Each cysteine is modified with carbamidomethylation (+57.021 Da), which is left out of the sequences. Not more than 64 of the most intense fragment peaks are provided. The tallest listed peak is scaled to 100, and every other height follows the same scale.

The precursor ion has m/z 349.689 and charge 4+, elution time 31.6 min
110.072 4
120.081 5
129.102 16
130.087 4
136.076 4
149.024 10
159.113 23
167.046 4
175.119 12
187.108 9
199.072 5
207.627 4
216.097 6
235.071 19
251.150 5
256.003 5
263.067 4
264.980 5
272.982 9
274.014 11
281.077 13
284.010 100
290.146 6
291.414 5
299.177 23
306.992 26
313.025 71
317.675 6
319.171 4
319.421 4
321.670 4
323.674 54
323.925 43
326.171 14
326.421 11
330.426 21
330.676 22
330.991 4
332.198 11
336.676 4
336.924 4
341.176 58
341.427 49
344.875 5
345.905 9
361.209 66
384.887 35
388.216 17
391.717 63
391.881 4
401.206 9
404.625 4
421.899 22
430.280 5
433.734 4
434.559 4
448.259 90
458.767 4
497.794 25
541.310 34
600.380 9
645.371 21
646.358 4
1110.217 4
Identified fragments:
imm. H: 110.072
y1: 175.119
a2: 216.097
y2: 290.146
y7^3: 299.177
y8^3: 332.198
y9^3: 361.209
y10^3: 384.887
y6^2: 391.717
y7^2: 448.259
y8^2: 497.794
y9^2: 541.310
y5: 645.371
Proposed sequence: NEASVLHNLKDR - 0.99
Theoretical neutral mass: 1394.7266 Da | Share of listed intensity explained: 34% | Backbone bonds with an ion: 8 of 11 | From protein: Myosin-10 (MYH10, P35580) | Neutral mass: 1394.727 Da

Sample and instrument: Sample species: Homo sapiens. Method used for fragmentation: HCD.